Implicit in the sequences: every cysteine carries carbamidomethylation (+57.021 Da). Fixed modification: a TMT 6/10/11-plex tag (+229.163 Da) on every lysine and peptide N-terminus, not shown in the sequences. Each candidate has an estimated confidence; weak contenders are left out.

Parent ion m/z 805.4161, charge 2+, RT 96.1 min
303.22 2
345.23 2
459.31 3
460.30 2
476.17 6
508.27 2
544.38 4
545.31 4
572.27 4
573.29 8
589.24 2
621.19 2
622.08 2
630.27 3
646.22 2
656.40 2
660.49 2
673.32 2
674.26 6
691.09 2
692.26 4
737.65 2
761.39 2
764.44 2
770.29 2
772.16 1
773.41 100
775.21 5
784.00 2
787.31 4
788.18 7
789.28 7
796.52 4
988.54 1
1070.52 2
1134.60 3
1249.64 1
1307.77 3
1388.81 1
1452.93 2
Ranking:
1. MDLAGAM[Oxidation]NLSVSR (probable)
Modified residues: oxidation on M7
Formula: C63[13C]4H117N18[15N]O22S2
Monoisotopic mass: 1608.8167 Da
Error: +0.6 ppm
Explained intensity: 14%
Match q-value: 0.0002
From protein: Uncharacterized protein (PAPYR_2234, A0ABQ8URQ0)
Residues: 253-265
Taxon: Paratrimastix pyriformis
Neutral mass: 1608.818 Da
Residues whose order the peaks leave open: M1-D2, L3-A4, G5-A6, M7-R13
Fragment assignments: b2 = 476.17, b4 = 660.49, b6 = 788.18, y5-NH3 = 544.38, b3-NH3 = 572.27, b6-H2O = 770.29, parent-H2O++ = 796.52

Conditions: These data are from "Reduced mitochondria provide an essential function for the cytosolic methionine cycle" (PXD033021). The sample was prepared from Paratrimastix pyriformis. The sample: material: cells; tmt channels: differential centrifugation subcellular fractions (LOPIT). Cleavage enzyme: trypsin. The spectra come from Orbitrap Fusion, and fragmentation was by CID. The fragment scans are low resolution (about ±0.5 m/z).